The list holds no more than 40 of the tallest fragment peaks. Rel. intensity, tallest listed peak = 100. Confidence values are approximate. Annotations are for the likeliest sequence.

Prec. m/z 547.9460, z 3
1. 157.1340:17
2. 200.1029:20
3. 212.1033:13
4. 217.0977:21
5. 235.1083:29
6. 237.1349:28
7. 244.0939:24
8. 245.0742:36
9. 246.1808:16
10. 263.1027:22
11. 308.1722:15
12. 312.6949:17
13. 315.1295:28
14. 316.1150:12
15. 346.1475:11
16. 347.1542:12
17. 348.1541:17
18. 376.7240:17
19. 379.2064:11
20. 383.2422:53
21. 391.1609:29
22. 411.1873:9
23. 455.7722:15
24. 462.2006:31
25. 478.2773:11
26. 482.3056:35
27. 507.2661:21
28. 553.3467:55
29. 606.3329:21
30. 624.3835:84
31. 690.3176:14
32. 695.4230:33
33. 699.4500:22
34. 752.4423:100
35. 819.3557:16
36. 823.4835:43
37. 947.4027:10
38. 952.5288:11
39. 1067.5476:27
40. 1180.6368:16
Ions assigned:
200.10  internal-QA
235.11  a2
237.13  internal-VH
244.09  internal-DQ
246.18  y2
263.10  b2
308.17  internal-AVH
312.69  y6 2+
315.13  internal-DQA
316.12  internal-DEA
376.72  y8 2+
379.21  internal-AAVH
383.24  y3
391.16  b3
462.20  b4
482.31  y4
553.35  y5
624.38  y6
690.32  b6
695.42  y7
752.44  y8
819.36  b7
823.48  y9
947.40  b9
952.53  y10
1067.55  y11
1180.64  y12
Assignment: FDQALDEAGAAAVHVK
Match probability: 0.99
Alternative assignments: nothing close
Calculated mass: 1640.8158 Da
Matched intensity: 78%
Organism: Hypsibius exemplaris
Residues the ladder does not order: F1-D2, V15-K16

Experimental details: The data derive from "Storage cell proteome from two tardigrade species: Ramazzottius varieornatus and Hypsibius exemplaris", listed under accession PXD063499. The study covers Ramazzottius varieornatus and Hypsibius exemplaris. The proteins were cleaved with trypsin. The mass spectrometer used was Orbitrap Exploris 480, with HCD as the fragmentation method.